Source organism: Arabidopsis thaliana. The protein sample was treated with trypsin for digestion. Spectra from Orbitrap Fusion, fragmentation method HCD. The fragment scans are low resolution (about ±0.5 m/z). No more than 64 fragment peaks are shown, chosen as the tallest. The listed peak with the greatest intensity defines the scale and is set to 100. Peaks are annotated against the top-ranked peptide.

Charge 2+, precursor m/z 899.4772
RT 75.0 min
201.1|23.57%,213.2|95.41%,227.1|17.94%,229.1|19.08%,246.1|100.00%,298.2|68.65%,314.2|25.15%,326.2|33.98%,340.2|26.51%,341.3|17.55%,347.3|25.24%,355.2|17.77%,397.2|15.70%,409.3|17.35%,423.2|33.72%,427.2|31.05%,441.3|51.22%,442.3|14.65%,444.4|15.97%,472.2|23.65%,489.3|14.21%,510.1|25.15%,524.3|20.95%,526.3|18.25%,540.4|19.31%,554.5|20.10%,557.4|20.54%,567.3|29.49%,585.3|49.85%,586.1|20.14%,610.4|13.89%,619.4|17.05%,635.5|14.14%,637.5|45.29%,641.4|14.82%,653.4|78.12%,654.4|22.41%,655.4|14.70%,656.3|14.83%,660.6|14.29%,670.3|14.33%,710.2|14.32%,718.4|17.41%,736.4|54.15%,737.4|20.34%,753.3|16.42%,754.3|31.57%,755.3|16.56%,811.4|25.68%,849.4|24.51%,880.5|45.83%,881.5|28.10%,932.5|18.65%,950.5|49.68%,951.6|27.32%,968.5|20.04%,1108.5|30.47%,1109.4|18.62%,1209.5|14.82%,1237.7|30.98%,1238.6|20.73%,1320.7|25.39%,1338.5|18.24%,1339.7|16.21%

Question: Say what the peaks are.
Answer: {"b2": 213.2, "y2-NH3": 229.1, "y2": 246.1, "a3": 298.2, "b3": 326.2, "y3": 347.3, "b4-H2O": 423.2, "b4": 441.3, "a6": 557.4, "b6-H2O": 567.3, "b6": 585.3, "b6 13C": 586.1, "b8": 811.4, "b9-H2O": 880.5, "b9-H2O 13C": 881.5, "b11": 1108.5, "b11 13C": 1109.4, "b12": 1237.7, "b12 13C": 1238.6, "b13-H2O": 1320.7}

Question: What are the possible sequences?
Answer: VLLDGSPESPLETITVQ
ID confidence: 99%
Runners-up: none in contention

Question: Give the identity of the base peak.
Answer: For m/z 246.1, the assignment is y2: the last 2 residues (VQ), charge 1+.

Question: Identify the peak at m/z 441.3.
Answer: m/z 441.3, ion b4, the first 4 residues (VLLD), charge 1+.